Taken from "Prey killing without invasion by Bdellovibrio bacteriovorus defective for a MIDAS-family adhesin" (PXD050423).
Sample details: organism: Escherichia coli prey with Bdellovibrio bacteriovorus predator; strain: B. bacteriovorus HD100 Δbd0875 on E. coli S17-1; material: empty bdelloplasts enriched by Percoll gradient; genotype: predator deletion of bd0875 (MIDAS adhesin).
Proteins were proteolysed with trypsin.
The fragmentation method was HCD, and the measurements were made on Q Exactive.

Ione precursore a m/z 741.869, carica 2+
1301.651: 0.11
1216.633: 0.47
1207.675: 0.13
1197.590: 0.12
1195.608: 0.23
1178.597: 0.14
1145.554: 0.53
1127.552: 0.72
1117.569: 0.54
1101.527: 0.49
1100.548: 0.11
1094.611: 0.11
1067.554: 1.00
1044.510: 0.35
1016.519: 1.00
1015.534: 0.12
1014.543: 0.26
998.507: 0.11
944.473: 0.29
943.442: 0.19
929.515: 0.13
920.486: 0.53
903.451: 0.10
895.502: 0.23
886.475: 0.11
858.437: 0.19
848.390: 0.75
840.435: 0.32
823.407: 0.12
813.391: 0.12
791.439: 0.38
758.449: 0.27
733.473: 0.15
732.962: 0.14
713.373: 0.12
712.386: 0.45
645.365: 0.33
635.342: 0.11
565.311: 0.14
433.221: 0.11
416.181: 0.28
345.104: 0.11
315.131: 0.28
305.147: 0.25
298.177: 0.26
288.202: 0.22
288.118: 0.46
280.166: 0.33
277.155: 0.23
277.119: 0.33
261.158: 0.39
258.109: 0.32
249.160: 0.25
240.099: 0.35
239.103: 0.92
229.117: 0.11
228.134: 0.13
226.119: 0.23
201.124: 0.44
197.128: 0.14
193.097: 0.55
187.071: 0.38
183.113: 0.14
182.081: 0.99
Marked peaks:
mz,ion
182.081,y1
239.103,y2
635.342,y6
791.439,y7
920.486,y8
1067.554,y9
1195.608,y10
288.118,b3
416.181,b4
848.390,b7
1044.510,b9
1145.554,b10
1301.651,b12
903.451,y8-NH3
1178.597,y10-NH3
1127.552,b10-H2O
1016.519,a9
1117.569,a10
280.166,int(PVT-H2O)
298.177,int(PVT)
315.131,int(GEQ)
433.221,int(FER)
Possible peptides:
1. TGEQFERPVTVGY | 99%
Calculated monoisotopic mass: 1481.7151 Da
Intensity explained: 51%
Cleavages seen: 9 of 12
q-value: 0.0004
Measured neutral mass: 1481.723 Da
Peptide ends: one end was not made by the enzyme
Stretches of unproven order: T1-E3, P8-V9